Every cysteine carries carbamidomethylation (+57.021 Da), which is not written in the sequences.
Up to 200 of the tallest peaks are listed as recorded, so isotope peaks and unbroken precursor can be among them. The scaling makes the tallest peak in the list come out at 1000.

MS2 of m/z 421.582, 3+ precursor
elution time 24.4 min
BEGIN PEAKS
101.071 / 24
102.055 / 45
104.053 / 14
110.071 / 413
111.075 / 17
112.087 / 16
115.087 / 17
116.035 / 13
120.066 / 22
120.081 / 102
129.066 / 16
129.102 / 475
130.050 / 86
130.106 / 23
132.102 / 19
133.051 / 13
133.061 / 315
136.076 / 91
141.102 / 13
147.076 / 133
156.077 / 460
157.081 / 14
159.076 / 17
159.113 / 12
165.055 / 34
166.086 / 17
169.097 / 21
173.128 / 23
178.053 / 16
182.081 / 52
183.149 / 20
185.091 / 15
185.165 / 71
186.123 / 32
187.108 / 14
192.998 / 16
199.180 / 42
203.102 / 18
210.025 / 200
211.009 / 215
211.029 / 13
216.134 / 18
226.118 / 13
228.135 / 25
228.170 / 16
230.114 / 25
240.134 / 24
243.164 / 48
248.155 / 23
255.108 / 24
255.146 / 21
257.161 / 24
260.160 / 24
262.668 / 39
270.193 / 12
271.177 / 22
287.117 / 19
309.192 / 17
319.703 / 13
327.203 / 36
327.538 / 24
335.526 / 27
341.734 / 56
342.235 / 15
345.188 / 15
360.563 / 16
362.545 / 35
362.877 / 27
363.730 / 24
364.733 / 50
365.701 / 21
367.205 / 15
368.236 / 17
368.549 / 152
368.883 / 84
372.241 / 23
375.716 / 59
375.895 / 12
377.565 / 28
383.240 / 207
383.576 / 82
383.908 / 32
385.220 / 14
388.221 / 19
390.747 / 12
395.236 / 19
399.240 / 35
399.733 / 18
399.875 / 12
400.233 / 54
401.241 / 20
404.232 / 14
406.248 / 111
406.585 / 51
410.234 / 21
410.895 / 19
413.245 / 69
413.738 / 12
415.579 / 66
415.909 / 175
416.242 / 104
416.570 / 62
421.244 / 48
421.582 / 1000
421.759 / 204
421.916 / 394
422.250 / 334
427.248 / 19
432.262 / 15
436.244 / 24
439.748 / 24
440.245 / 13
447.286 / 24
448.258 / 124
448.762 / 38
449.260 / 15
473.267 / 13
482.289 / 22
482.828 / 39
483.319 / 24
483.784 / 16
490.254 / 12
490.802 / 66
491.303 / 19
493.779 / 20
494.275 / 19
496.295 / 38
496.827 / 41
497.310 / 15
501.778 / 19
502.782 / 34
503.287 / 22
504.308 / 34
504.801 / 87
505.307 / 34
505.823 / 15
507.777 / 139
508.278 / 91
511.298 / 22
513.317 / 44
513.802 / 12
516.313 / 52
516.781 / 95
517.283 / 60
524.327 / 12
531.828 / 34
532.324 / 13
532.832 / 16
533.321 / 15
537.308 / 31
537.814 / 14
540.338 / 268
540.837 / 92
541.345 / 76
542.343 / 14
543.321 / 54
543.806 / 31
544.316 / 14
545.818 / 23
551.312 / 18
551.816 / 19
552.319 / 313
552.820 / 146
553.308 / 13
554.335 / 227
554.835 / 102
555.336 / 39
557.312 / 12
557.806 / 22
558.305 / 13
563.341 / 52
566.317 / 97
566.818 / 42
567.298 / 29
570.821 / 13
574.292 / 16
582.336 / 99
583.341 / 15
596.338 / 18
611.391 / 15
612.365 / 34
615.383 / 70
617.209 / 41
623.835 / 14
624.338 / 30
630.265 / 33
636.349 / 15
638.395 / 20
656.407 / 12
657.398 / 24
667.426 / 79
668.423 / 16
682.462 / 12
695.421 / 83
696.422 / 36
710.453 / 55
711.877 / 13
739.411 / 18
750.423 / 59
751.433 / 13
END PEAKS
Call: DRKLPERLVH (prob. 99%)
PTMs: none; Molecular formula: C55H95N19O15; Calculated mass: 1261.7255 Da; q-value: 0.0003; Organism: Homo sapiens; Neutral mass: 1261.724 Da; Specificity: one end was not made by the enzyme
Interpreted peaks:
ion	m/z
y1	156.077
y2	255.146
y3	368.236
y4	524.327
y4++	262.668
y6	750.423
y6++	375.716
y7++	432.262
y9+++	383.240
b3	400.233
b4	513.317
b4++	257.161
b6	739.411
b7++	448.258
b8++	504.801
b9++	554.335
y5-NH3	636.349
y6-NH3++	367.205
b2-NH3	255.108
b4-NH3	496.295
b4-H2O++	248.155
b7-NH3++	439.748
b9-NH3++	545.818
a3	372.241
parent-H2O+++	415.579
parent-NH3+++	415.909
parent+++	421.582
immonium E	102.055
immonium H	110.071
immonium R-NH3	112.087
immonium H isotope	111.075
y1 isotope	157.081
y9+++ isotope	383.576
y9+++ 2nd isotope	383.908
parent-NH3+++ isotope	416.242
parent+++ isotope	421.916
parent+++ 2nd isotope	422.250
b7++ isotope	448.762
b7++ 2nd isotope	449.260
b8++ isotope	505.307
b9++ isotope	554.835
b9++ 2nd isotope	555.336
y6 isotope	751.433

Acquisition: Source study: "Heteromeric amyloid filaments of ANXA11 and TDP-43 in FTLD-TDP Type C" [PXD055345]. Sampled organism(s): Homo sapiens. Recorded for this sample: material: prefrontal cortex, sarkosyl-insoluble filament extract; clinical group: FTLD-TDP type C; extract: sarkosyl-insoluble, chymotrypsin digest; fraction: 2. Proteins were digested with chymotrypsin. Acquisition details: instrument Q Exactive Plus, fragmentation HCD.